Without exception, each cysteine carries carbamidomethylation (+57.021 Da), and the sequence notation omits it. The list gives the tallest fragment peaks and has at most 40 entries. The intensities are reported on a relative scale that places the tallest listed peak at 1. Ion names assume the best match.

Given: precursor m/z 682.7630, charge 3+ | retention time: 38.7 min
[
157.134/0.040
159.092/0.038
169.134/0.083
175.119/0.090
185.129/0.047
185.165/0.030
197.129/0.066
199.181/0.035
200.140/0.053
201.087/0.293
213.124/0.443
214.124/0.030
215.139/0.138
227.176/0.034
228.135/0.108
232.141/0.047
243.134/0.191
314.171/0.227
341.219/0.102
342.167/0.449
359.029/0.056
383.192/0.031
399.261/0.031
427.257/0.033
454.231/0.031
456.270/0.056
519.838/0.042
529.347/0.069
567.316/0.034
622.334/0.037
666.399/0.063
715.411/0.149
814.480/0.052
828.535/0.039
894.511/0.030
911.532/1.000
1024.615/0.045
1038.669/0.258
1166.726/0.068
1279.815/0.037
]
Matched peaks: 175.12 y1 +R, 828.54 y7, 1038.67 y9 +PL, 519.84 y9^2+, 1166.73 y10 +Q, 1279.82 y11 +L, 243.13 b2 +IE, 314.17 b3 +A, 427.26 b4 +I, 215.14 a2, 399.26 a4, 341.22 int. IIN
Best match: IEAIINLLQPLGIKELIR
Certainty: probable
PTMs: none
Theoretical neutral mass: 2045.2612 Da
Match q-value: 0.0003
From protein: Acetolactate synthase small subunit (ilvH, A0A0K2G8V2)
Protein's organism: Nitrospira moscoviensis
Observed mass: 2045.267 Da
Order not shown by the fragments: I1-E2, I5-L7, P10-L11, G12-I17

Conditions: The sample was taken from Nitrospira moscoviensis. Recorded for this sample: strain: M-1; genome: NZ_CP011801.1; material: cells; medium: NOB mineral salts medium with nitrite; setting: membrane bioreactor, steady state; extract: membrane protein fraction (DDM solubilised). The proteins were cleaved with trypsin. Instrument = Q Exactive.